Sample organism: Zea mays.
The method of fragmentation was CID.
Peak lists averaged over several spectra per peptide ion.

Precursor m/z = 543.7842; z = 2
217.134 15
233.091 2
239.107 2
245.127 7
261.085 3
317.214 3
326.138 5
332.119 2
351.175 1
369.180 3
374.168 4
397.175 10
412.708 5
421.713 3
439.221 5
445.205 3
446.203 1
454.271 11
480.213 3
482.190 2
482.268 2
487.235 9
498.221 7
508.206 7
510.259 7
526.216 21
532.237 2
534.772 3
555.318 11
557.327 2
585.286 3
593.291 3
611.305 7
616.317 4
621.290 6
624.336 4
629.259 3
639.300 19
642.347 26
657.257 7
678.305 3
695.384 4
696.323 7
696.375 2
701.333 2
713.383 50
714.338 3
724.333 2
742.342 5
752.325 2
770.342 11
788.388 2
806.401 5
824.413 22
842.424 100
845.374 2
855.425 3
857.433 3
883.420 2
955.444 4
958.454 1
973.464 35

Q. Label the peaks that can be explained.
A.
m/z 317.21: y(3)
m/z 454.27: y(4)
m/z 555.32: y(5)
m/z 642.35: y(6)
m/z 713.38: y(7)
m/z 842.42: y(8)
m/z 421.71: y(8)++
m/z 973.46: y(9)
m/z 487.24: y(9)++
m/z 245.13: b(2)
m/z 374.17: b(3)
m/z 445.21: b(4)
m/z 532.24: b(5)
m/z 770.34: b(7)
m/z 883.42: b(8)
m/z 624.34: y(6)-H2O
m/z 824.41: y(8)-H2O
m/z 412.71: y(8)-H2O++
m/z 955.44: y(9)-H2O
m/z 752.33: b(7)-H2O
m/z 217.13: a(2)
m/z 742.34: a(7)
m/z 855.43: a(8)
m/z 534.77: precursor-H2O++
m/z 233.09: int. ME-CO
m/z 239.11: int. TH
m/z 261.09: int. ME
m/z 326.14: int. STH
m/z 332.12: int. MEA
m/z 397.18: int. ASTH
m/z 439.22: int. STHI
m/z 446.20: b(4) 13C

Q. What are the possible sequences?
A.
1) LMEASTHIGK | 0.99

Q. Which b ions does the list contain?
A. b2, b3, b4, b5, b7 and b8.